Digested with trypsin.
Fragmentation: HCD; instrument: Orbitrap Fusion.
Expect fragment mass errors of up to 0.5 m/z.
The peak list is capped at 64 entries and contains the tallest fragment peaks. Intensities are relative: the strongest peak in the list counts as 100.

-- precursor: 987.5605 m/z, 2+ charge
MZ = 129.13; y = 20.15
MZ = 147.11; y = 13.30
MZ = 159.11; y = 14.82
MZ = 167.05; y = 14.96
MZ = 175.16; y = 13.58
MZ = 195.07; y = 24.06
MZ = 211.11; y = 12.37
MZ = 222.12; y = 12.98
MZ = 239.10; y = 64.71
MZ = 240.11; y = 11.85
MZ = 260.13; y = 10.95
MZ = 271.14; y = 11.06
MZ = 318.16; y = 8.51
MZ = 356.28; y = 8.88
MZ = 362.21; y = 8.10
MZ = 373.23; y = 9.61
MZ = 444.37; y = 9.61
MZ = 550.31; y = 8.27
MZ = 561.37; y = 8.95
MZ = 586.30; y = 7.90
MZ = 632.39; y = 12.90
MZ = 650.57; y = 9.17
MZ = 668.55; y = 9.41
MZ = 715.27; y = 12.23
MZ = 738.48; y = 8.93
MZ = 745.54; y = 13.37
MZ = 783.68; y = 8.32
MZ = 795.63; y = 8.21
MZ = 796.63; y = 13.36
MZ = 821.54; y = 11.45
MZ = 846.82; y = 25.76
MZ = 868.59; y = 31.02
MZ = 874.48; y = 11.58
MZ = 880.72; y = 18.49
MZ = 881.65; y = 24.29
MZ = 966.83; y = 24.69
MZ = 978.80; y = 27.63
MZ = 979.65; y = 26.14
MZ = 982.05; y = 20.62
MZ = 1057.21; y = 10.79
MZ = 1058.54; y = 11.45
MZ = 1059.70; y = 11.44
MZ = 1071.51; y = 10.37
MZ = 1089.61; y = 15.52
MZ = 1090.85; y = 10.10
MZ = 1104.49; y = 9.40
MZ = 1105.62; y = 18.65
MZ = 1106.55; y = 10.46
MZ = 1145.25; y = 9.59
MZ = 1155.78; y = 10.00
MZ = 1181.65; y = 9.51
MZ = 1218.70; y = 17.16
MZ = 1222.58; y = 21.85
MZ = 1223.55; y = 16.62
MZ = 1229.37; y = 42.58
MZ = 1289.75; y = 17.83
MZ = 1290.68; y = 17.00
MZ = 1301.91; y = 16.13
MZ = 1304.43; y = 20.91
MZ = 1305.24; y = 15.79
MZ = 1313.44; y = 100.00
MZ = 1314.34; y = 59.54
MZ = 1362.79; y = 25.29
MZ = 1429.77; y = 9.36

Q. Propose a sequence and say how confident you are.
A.
  VNGLTTVALKDTSTEALLK 99%

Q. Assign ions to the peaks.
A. y(1)-H2O 129.13; y(1) 147.11; y(2) 260.13; b(3) 271.14; a(4) or y(3)-NH3 356.28; y(3) 373.23; y(4) 444.37; b(6) 586.30; b(7)-NH3 668.55; b(8)-H2O 738.48; y(14)++ 745.54; p-H2O++ 978.80; y(10) 1105.62; y(10) iso1 1106.55; y(11) 1218.70; y(12) 1289.75; y(12) iso1 1290.68